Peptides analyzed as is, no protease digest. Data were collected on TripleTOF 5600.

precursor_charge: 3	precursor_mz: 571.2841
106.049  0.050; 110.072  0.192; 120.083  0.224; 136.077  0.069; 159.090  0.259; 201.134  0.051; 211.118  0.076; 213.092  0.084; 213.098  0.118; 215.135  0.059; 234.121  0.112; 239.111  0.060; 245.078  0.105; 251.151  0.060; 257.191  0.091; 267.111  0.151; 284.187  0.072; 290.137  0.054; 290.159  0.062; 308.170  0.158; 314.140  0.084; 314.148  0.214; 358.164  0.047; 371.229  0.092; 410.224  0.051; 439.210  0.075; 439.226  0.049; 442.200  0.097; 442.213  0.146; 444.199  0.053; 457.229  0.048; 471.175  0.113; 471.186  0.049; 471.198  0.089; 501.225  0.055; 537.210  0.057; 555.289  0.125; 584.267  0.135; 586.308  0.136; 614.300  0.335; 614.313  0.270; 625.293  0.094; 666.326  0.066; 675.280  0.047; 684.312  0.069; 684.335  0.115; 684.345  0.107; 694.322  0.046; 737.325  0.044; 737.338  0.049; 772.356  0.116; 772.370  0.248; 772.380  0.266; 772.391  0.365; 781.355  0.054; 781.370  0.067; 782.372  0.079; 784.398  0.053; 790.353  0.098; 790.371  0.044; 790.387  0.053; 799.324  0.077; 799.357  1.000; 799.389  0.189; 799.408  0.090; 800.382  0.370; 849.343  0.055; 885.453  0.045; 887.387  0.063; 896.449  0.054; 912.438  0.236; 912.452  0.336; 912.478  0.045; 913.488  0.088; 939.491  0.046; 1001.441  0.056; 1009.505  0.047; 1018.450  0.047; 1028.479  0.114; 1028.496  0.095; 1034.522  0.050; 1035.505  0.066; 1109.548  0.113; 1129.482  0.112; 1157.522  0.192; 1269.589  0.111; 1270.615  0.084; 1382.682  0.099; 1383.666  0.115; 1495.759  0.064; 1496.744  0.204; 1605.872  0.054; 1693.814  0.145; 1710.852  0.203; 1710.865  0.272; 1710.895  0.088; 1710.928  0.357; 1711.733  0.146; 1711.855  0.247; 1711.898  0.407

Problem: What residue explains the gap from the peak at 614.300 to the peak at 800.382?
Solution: The match is tryptophan (W): gap 186.082, residue mass 186.079.

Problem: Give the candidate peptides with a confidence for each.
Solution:
1. ARGQGSGWLDELQTHG | 99%

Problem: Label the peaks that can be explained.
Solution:
H immonium: 110.072
W immonium: 159.090
b2-NH3: 211.118
y4-NH3^2: 213.092
y2: 213.098
y3: 314.148
internal LDE: 358.164
y4: 442.200
b9^2: 457.229
y5: 555.289
a7: 586.308
b7: 614.300
y6-H2O: 666.326
y6: 684.335
a8: 772.380
y7-H2O: 781.355
b8-H2O: 782.372
y7: 799.357
b8: 800.382
b9-NH3: 896.449
y8: 912.438
b9: 913.488
b10: 1028.496
b11: 1157.522
b12: 1270.615
Probably mixed in: VAHMWFDNQIHEAD (3+), giving b3 308.170, b4 439.210, y4 471.186, y5 584.267, b5 625.293, b6 772.356, b7 887.387, b8 1001.441, b9 1129.482